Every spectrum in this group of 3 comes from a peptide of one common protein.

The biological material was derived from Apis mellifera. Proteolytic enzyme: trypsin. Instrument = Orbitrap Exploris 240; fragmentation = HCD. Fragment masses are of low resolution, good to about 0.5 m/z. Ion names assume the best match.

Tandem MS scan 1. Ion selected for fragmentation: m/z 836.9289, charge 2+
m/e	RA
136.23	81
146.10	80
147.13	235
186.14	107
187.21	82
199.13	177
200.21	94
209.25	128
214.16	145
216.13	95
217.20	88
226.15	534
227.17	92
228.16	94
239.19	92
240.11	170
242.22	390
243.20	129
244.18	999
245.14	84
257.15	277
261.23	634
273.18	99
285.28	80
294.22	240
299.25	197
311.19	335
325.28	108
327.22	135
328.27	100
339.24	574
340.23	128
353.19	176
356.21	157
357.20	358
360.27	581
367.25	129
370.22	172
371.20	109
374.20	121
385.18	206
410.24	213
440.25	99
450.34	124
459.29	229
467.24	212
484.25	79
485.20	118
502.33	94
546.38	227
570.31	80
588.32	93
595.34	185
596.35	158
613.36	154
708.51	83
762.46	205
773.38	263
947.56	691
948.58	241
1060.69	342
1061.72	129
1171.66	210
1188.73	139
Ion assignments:
m/z 147.13: y1
m/z 216.13: a2
m/z 226.15: b2-H2O
m/z 244.18: b2
m/z 261.23: y2
m/z 339.24: b3-H2O
m/z 357.20: b3
m/z 360.27: y3
m/z 459.29: y4
m/z 467.24: b4-H2O
m/z 485.20: b4
m/z 546.38: y5
m/z 595.34: b5-H2O
m/z 613.36: b5
m/z 708.51: b6-H2O
m/z 762.46: y7
m/z 947.56: y9
m/z 948.58: y9+i
m/z 1060.69: y10
m/z 1061.72: y10+i
m/z 1171.66: y11-NH3
m/z 1188.73: y11
Leading candidate: ENLQQIGQSESVVNK
Conf.: 0.99

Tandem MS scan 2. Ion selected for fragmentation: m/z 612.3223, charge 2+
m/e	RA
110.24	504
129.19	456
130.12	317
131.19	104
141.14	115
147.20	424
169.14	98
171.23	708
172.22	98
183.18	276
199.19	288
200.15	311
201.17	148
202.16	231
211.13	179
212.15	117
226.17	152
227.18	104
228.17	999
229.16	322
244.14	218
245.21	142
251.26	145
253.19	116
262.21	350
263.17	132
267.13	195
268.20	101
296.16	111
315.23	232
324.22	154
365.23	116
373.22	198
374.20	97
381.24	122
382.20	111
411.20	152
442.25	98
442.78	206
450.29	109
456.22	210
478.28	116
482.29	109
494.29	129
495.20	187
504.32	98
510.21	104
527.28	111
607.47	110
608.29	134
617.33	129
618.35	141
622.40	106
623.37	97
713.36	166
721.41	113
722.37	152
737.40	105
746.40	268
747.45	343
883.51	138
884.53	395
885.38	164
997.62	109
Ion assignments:
m/z 110.24: Imm-H
m/z 129.19: y1-H2O
m/z 147.20: y1
m/z 200.15: a2
m/z 211.13: b2-NH3
m/z 228.17: b2
m/z 244.14: y2-H2O
m/z 262.21: y2
m/z 324.22: b3-NH3
m/z 373.22: y3-NH3
m/z 442.25: y7²⁺
m/z 450.29: a4
m/z 478.28: b4
m/z 607.47: b5
m/z 617.33: y5
m/z 721.41: b6
m/z 746.40: y6
m/z 883.51: y7
Leading candidate: LNIHENLQDK
Conf.: 0.99

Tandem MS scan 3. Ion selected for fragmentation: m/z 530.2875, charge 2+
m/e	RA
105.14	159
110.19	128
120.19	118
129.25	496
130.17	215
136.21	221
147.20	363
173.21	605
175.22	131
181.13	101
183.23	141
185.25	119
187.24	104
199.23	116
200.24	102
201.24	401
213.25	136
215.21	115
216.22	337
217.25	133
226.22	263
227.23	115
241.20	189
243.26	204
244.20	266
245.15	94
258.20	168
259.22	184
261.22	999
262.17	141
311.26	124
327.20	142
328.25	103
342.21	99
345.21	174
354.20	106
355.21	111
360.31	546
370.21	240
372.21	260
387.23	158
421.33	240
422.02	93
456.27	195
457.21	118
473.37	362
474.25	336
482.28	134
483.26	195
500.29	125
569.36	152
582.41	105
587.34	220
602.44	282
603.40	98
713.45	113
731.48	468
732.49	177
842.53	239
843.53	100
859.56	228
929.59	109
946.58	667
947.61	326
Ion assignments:
m/z 129.25: y1-H2O
m/z 147.20: y1
m/z 173.21: a2
m/z 183.23: b2-H2O
m/z 201.24: b2
m/z 243.26: y2-H2O
m/z 244.20: y2-NH3
m/z 261.22: y2
m/z 311.26: b3-H2O
m/z 360.31: y3
m/z 473.37: y4
m/z 569.36: b5-H2O
m/z 587.34: b5
m/z 602.44: y5
m/z 603.40: y5+i
m/z 713.45: y6-H2O
m/z 731.48: y6
m/z 732.49: y6+i
m/z 842.53: y7-NH3
m/z 843.53: y7-NH3+i
m/z 859.56: y7
m/z 946.58: y8
m/z 947.61: y8+i
Leading candidate: ISQEELVNK
Conf.: 0.99

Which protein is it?
Kinectin isoform X1 (LOC409414, A0A7M7L2R2).

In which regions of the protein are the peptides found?
ENLQQIGQSESVVNK (166-180), ISQEELVNK (626-634), LNIHENLQDK (1040-1049).

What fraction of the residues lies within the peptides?
The sequence coverage is 34 of 1272 residues, equal to 3%.